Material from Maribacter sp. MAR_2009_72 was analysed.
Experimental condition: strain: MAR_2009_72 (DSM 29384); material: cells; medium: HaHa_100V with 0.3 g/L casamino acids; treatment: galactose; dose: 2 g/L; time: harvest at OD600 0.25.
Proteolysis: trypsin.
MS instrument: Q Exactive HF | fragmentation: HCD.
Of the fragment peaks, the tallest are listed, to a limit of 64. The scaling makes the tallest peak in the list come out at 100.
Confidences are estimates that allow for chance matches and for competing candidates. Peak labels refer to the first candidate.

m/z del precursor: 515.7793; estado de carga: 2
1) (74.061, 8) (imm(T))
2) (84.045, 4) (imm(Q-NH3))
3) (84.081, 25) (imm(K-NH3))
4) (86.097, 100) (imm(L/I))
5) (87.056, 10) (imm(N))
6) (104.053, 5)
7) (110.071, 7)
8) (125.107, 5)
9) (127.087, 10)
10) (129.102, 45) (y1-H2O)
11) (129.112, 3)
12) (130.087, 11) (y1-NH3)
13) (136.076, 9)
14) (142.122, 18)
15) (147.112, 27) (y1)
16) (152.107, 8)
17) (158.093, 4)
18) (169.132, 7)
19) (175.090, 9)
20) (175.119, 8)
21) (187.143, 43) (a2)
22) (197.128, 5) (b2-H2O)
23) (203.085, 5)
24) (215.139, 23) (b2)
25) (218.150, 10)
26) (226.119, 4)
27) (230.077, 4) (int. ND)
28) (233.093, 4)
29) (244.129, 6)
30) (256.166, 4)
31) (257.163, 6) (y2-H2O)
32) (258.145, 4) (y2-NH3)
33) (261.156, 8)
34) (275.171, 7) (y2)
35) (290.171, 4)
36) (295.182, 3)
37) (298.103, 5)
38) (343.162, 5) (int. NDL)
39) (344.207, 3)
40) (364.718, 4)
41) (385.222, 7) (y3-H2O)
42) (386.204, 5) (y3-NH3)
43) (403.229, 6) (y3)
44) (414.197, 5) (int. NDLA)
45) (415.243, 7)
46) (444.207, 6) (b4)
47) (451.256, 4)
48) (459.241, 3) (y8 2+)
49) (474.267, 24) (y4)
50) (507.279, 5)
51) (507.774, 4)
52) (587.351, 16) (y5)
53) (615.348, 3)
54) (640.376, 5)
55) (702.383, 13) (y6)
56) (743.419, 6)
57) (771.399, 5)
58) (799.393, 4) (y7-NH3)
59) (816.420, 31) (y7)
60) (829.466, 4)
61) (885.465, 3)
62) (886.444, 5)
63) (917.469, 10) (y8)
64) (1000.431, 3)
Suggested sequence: LTNDLAQQK, secure, 99%
Modified residues: none | Formula: C43H75N13O16 | Bonds covered: 8 of 8 | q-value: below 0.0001